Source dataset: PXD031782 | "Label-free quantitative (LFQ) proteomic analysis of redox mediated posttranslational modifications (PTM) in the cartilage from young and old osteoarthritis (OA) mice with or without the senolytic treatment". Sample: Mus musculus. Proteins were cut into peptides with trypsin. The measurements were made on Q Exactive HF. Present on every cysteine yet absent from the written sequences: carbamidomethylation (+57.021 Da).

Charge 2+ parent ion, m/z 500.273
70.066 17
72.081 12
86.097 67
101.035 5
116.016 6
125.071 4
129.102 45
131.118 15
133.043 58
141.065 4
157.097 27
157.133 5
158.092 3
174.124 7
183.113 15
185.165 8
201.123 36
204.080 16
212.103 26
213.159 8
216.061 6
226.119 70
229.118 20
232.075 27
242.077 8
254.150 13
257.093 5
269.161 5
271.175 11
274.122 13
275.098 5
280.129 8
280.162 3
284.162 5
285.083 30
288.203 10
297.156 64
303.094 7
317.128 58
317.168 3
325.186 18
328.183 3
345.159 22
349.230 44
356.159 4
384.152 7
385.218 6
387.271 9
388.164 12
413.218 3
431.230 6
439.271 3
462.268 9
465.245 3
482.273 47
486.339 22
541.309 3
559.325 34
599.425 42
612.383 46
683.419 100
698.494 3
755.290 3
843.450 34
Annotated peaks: y2 +LR at 288.203 | y5 +IPN at 612.383 | y6 +A at 683.419 | y7 +C at 843.450 | b1 +[+43.0058]-L at 157.097 | b2 +C at 317.128 | b3 +A at 388.164 | y1-NH3 at 158.092 | y2-NH3 at 271.175 | y3-NH3 at 385.218 | y4-NH3 at 482.273 | a1 at 129.102 | int. IPN at 325.186 | int. CAI at 345.159 | P immonium at 70.066 | L/I immonium at 86.097 | C(cam) immonium at 133.043
Likeliest peptide: [+43.0058]-LCAIPNLR [very likely]
PTMs: carbamylation on the N-terminus; Calculated mass: 998.5331 Da; Intensity explained: 47%; Protein: Albumin (Alb, P07724); Residues: 98-105; Taxon: Mus musculus